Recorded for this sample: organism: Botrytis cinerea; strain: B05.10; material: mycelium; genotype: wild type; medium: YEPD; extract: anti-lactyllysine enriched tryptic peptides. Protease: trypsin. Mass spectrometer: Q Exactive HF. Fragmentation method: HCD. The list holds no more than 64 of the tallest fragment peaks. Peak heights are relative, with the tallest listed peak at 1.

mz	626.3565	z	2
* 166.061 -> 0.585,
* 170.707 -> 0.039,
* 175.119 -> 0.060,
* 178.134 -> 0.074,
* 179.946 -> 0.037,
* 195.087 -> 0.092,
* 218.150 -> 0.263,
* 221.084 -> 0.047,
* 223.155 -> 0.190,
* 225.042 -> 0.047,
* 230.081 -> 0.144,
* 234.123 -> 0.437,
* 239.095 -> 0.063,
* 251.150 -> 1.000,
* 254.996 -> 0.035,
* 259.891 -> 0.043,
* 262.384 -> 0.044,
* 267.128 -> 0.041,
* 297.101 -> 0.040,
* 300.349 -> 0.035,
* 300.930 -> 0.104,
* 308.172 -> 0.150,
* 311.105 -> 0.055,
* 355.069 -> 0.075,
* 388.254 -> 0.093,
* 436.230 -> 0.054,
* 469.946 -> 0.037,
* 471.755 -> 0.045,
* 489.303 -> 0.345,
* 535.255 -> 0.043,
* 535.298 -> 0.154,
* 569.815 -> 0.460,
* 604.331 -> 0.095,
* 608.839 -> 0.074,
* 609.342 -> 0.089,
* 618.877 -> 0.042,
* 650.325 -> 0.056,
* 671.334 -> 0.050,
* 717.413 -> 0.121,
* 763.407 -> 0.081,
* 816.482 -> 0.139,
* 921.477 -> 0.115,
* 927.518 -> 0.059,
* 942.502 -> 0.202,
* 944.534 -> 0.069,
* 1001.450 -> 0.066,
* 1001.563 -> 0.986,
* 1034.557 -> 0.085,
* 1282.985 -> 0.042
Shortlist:
* IHGQVIDTGIAK 0.99
Mods: none
Calculated monoisotopic mass: 1250.6983 Da
Precursor mass error: +0.1 ppm
Share of listed intensity explained: 62%
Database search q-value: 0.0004
Residues the ladder does not order: A11-K12
Fragment ions: internal HG at 195.087 | y2+ at 218.150 | a2+ at 223.155 | b2+ at 251.150 | b3+ at 308.172 | y4+ at 388.254 | b4+ at 436.230 | y5+ at 489.303 | b5+ at 535.298 | y11++ at 569.815 | y6+ at 604.331 | y7+ at 717.413 | b7+ at 763.407 | y8+ at 816.482 | b9+ at 921.477 | y9-NH3+ at 927.518 | y9+ at 944.534 | y10+ at 1001.563 | b10+ at 1034.557